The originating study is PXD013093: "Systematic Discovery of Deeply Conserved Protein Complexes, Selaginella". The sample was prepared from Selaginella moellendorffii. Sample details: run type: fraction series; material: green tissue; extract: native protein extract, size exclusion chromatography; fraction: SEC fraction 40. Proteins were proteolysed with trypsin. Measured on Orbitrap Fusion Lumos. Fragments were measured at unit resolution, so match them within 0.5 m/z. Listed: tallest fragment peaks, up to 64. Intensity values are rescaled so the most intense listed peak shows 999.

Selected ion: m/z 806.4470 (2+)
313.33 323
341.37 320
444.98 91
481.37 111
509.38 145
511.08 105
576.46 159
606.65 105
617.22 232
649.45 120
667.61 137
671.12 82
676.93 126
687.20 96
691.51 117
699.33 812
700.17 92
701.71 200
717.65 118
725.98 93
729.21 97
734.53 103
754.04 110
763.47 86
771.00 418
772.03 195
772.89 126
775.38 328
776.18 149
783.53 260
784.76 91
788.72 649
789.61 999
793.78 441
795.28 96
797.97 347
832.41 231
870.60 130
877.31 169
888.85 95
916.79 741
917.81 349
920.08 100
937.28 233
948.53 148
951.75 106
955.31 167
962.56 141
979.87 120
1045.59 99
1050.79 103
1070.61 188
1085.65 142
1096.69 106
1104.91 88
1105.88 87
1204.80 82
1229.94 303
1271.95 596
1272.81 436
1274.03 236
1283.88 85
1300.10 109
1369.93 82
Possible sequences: {"GSAPAPSKPAAPAPAPPK": "95%"}
Modified residues: none
Formula: C73H118N20O21
Precursor mass error: +0.9 ppm
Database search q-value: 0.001
Taxon: Selaginella moellendorffii
Neutral mass: 1610.879 Da
Ions assigned:
313.33 323 b4
341.37 320 y3
444.98 91 none
481.37 111 b6
509.38 145 y5
511.08 105 none
576.46 159 none
606.65 105 none
617.22 232 none
649.45 120 none
667.61 137 none
671.12 82 none
676.93 126 none
687.20 96 none
691.51 117 none
699.33 812 y15++
700.17 92 none
701.71 200 none
717.65 118 none
725.98 93 none
729.21 97 none
734.53 103 none
754.04 110 none
763.47 86 none
771.00 418 none
772.03 195 none
772.89 126 none
775.38 328 none
776.18 149 none
783.53 260 none
784.76 91 none
788.72 649 none
789.61 999 none
793.78 441 b9
795.28 96 none
797.97 347 none
832.41 231 none
870.60 130 none
877.31 169 none
888.85 95 none
916.79 741 y10
917.81 349 y10 iso1
920.08 100 none
937.28 233 none
948.53 148 none
951.75 106 none
955.31 167 none
962.56 141 none
979.87 120 none
1045.59 99 none
1050.79 103 none
1070.61 188 none
1085.65 142 b13-H2O
1096.69 106 none
1104.91 88 none
1105.88 87 none
1204.80 82 none
1229.94 303 none
1271.95 596 b15
1272.81 436 b15 iso1
1274.03 236 none
1283.88 85 none
1300.10 109 y14
1369.93 82 none